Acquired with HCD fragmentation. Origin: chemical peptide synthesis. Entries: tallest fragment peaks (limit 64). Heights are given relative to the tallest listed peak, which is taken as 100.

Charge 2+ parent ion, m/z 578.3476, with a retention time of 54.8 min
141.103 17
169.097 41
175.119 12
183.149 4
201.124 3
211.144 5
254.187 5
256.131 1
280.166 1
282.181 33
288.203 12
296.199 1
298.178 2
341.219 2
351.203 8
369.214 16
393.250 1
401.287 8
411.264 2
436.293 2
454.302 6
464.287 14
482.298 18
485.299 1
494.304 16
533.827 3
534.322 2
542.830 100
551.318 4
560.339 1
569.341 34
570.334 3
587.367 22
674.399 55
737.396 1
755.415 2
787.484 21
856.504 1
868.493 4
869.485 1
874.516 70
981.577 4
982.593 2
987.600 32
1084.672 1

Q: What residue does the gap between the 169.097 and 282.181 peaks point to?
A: Gap of 113.084 observed, consistent with residue mass 113.084 for leucine or isoleucine (L/I).

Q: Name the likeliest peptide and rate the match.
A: APISLSWLLR
Assignment confidence: 99%

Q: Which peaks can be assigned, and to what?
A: {"a2": 141.103, "b2": 169.097, "y1": 175.119, "internal-PI-CO": 183.149, "internal-IS": 201.124, "internal-PI": 211.144, "a3": 254.187, "internal-PIS-H2O": 280.166, "b3": 282.181, "y2": 288.203, "internal-PIS": 298.178, "a4": 341.219, "b4-H2O": 351.203, "b4": 369.214, "y3": 401.287, "internal-PISL": 411.264, "a5": 454.302, "b5-H2O": 464.287, "b5": 482.298, "y8-H2O(2+)": 485.299, "y8(2+)": 494.304, "y9-H2O(2+)": 533.827, "y9-NH3(2+)": 534.322, "y9(2+)": 542.830, "b6-H2O": 551.318, "precursor-H2O(2+)": 569.341, "y4": 587.367, "y5": 674.399, "b7-H2O": 737.396, "b7": 755.415, "y6": 787.484, "y7-H2O": 856.504, "b8": 868.493, "y7": 874.516, "b9": 981.577, "y8": 987.600}

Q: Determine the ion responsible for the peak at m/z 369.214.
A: Identity of m/z 369.214: b4 - the first 4 residues (APIS), charge 1+.